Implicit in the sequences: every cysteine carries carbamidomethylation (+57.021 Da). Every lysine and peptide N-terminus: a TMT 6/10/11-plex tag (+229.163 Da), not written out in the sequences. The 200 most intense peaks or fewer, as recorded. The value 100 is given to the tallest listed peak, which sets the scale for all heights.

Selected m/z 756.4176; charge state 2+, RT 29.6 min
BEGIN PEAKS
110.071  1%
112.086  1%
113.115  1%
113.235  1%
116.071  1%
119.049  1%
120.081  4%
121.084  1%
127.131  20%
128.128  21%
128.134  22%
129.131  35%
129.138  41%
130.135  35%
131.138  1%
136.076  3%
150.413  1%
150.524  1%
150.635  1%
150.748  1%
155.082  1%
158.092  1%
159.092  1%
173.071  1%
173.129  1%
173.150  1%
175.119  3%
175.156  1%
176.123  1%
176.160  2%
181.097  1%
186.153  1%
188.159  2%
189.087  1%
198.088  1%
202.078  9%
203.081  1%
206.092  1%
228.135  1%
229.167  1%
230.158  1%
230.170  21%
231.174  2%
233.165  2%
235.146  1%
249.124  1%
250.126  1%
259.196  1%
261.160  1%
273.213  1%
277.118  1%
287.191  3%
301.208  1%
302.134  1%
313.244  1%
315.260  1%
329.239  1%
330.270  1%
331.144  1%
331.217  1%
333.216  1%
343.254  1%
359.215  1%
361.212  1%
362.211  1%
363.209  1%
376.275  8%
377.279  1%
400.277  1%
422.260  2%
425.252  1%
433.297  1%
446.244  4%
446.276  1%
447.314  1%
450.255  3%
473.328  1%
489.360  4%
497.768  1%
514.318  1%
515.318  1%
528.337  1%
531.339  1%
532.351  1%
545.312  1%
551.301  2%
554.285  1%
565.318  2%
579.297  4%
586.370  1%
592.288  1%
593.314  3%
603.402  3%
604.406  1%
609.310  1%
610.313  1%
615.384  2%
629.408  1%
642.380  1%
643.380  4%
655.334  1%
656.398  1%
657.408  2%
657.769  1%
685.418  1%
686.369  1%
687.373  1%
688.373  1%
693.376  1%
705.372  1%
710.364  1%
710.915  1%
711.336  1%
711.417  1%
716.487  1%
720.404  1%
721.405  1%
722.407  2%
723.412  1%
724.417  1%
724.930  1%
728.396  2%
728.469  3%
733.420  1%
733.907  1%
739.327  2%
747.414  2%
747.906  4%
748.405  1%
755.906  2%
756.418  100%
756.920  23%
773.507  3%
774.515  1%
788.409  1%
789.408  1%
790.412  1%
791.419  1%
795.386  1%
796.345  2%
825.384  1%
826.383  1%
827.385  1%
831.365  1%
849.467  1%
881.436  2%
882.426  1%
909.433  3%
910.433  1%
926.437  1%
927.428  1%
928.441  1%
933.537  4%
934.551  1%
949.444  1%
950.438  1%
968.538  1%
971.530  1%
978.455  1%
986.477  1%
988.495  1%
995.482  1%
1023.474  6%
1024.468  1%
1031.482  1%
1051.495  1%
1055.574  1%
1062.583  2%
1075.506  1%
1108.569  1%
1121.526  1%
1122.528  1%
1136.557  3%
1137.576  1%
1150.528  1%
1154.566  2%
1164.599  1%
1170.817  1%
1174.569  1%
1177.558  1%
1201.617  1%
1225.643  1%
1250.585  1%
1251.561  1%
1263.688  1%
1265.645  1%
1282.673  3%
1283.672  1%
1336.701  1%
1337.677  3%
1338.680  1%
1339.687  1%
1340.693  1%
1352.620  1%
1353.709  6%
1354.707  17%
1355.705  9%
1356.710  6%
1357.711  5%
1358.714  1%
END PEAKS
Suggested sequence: GYECGLNLK
Confidence: very strong
Alternatives: none in contention
Calculated mass: 1510.8219 Da; Precursor error: -0.9 ppm; Share of listed intensity explained: 69%; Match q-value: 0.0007; Neutral mass: 1510.821 Da; Residues the ladder does not order: none
Explained peaks: y1 = 376.28; y2 = 489.36; y3 = 603.40; y4 = 716.49; y5 = 773.51; y6 = 933.54; y7 = 1062.58; y8 = 1225.64; b1 = 287.19; b2 = 450.26; b3 = 579.30; b4 = 739.33; b5 = 796.35; b6 = 909.43; b7 = 1023.47; b8 = 1136.56; y3-17 = 586.37; a1 = 259.20; a2 = 422.26; a3 = 551.30; a4 = 711.34; a6 = 881.44; a7 = 995.48; a8 = 1108.57; precursor-18(2+) = 747.41; precursor-17(2+) = 747.91; precursor(2+) = 756.42; int(CGL) = 331.14; immonium Y = 136.08; intact tag = 230.17; tag reporter = 127.13; tag reporter = 128.13; tag reporter = 128.13; tag reporter = 129.13; tag reporter = 129.14; tag reporter = 130.14; tag reporter = 131.14; intact tag iso1 = 231.17; y1 iso1 = 377.28; y3 iso1 = 604.41; precursor-17(2+) iso1 = 748.41; precursor(2+) iso1 = 756.92; y5 iso1 = 774.52; b6 iso1 = 910.43

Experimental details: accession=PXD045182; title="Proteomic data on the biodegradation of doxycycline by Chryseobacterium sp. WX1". The material is from Chryseobacterium sp. P567. Sample details: strain: WX1; material: cells; time: 24 h; medium: doxycycline degradation medium. Enzyme used for proteolysis: trypsin. Instrument: Orbitrap Exploris 480, HCD.